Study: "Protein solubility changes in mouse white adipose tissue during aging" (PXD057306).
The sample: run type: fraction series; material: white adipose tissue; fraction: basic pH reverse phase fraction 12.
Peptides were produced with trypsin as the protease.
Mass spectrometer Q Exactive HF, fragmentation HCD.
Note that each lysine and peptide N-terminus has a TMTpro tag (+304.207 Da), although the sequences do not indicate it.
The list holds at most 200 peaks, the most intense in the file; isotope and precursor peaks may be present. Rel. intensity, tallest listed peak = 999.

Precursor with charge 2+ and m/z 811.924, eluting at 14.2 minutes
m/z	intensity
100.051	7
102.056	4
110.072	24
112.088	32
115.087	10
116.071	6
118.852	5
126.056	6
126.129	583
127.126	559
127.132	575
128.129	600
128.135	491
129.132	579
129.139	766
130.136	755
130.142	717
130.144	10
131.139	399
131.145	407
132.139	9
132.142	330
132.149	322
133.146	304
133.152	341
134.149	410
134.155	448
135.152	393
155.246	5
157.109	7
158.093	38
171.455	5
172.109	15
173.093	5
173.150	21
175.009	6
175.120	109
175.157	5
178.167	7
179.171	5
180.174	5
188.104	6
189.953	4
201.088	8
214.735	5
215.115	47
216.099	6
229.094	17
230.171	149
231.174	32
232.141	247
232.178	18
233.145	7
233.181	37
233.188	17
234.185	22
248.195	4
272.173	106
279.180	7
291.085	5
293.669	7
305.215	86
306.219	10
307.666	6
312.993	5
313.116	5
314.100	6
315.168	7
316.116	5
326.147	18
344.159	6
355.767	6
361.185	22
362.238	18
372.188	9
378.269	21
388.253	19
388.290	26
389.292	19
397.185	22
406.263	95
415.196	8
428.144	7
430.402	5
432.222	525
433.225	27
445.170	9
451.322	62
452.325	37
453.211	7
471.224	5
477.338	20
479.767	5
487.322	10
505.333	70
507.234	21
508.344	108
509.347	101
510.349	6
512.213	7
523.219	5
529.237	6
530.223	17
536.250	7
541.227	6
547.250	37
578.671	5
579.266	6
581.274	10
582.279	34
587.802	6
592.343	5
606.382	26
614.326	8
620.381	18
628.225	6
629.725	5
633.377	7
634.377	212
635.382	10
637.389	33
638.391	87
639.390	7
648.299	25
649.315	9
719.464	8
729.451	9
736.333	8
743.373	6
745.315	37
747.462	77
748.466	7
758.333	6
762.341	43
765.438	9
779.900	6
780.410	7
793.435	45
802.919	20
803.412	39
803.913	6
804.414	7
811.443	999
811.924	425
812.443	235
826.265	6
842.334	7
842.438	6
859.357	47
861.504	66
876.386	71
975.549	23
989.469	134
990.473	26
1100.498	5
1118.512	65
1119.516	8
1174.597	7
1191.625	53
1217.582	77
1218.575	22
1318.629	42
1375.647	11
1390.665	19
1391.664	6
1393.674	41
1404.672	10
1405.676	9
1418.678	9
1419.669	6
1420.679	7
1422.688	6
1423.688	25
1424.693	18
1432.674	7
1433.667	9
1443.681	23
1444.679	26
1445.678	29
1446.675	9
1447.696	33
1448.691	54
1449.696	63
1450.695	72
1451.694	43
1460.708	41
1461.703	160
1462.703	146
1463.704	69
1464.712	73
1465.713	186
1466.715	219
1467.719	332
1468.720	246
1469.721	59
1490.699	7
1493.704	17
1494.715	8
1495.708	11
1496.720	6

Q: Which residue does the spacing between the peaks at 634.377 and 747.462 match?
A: Subtraction gives 113.085, which matches the residue mass of leucine or isoleucine (L/I) (113.084).

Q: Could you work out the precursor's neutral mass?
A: 1621.833 Da; that is (m/z − 1.00728) times 2.

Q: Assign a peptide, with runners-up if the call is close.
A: TVEINNTDAEGR
ID confidence: high, 99%

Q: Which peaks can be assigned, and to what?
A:
ion	m/z
imm(E)	102.056
imm(R-NH3)	112.088
tag reporter	126.129
tag reporter	127.126
tag reporter	127.132
tag reporter	128.129
tag reporter	128.135
tag reporter	129.132
tag reporter	129.139
tag reporter	130.136
tag reporter	130.142
tag reporter	130.144
tag reporter	131.139
tag reporter	131.145
tag reporter	132.139
tag reporter	132.142
tag reporter	132.149
tag reporter	133.146
tag reporter	133.152
tag reporter	134.149
tag reporter	134.155
tag reporter	135.152
y1-H2O+	157.109
y1-NH3+	158.093
AE-CO internal	173.093
y1+	175.120
NT-CO internal	188.104
AE internal	201.088
y2-NH3+	215.115
NT internal	216.099
NN internal	229.094
y2+	232.141
y2+ 13C	233.145
cleaved tag	305.215
cleaved tag 13C	306.219
DAE internal	316.116
y3-NH3+	344.159
y3+	361.185
a1+	378.269
b1+	406.263
y4-NH3+	415.196
y4+	432.222
y4+ 13C	433.225
NNTD internal	445.170
EINN internal	471.224
a2+	477.338
b2-H2O+	487.322
b2+	505.333
y5-H2O+	529.237
y5-NH3+	530.223
y5+	547.250
a3+	606.382
b3+	634.377
b3+ 13C	635.382
y6+	648.299
a4+	719.464
b4-H2O+	729.451
y7-NH3+	745.315
b4+	747.462
b4+ 13C	748.466
y7+	762.341
precursor-H2O++	802.919
precursor-NH3++	803.412
precursor-NH3++ 13C	803.913
precursor-NH3++ 13C2	804.414
precursor++	811.924
y8-NH3+	859.357
b5+	861.504
y8+	876.386
b6+	975.549
y9+	989.469
y9+ 13C	990.473
y10-H2O+	1100.498
y10+	1118.512
y10+ 13C	1119.516
b8-NH3+	1174.597
b8+	1191.625
y11+	1217.582
y11+ 13C	1218.575

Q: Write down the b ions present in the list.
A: b1, b2, b3, b4, b5, b6 and b8.

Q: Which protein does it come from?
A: Probable aminopeptidase NPEPL1 (Npepl1, Q6NSR8), residues 335 to 346.

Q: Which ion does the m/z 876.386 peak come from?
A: The signal at m/z 876.386 is annotated y8+: the last 8 residues (NNTDAEGR), charge 1+.